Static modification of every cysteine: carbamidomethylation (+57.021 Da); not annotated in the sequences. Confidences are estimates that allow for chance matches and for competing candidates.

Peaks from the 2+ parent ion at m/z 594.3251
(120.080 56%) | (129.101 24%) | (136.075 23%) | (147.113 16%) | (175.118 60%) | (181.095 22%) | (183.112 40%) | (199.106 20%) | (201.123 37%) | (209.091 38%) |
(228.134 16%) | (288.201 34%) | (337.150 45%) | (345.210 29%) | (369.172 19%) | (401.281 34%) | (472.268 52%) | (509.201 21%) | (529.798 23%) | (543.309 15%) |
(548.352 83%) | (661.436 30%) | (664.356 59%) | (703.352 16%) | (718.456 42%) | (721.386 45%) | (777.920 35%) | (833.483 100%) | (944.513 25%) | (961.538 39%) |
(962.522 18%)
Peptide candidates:
* EPQDGIFLIR: 99%
Modified residues: none | Formula: C54H86N14O16 | Cleavages seen: 9 of 9 | Source protein: Phosphoinositide 3-kinase adapter subunit (aap-1, G5EDP9) | Precursor neutral mass: 1186.636 Da | Order not shown by the fragments: none
Peak annotations: 833.483 -> y7; 548.352 -> y4; 175.118 -> y1; 120.080 -> imm(F); 472.268 -> y8-18^2+; 337.150 -> b3-18; 718.456 -> y6; 961.538 -> y8; 209.091 -> b2-18; 288.201 -> y2; 401.281 -> y3; 661.436 -> y5; 944.513 -> y8-17; 529.798 -> y9^2+; 509.201 -> b5-18; 199.106 -> a2

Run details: Species of origin: Caenorhabditis elegans. Recorded for this sample: material: embryos; treatment: heat stress (26 °C); extract: GFP-Trap immunoprecipitation. Peptides were produced with trypsin as the protease. Spectra were recorded on Orbitrap Exploris 480 using HCD fragmentation.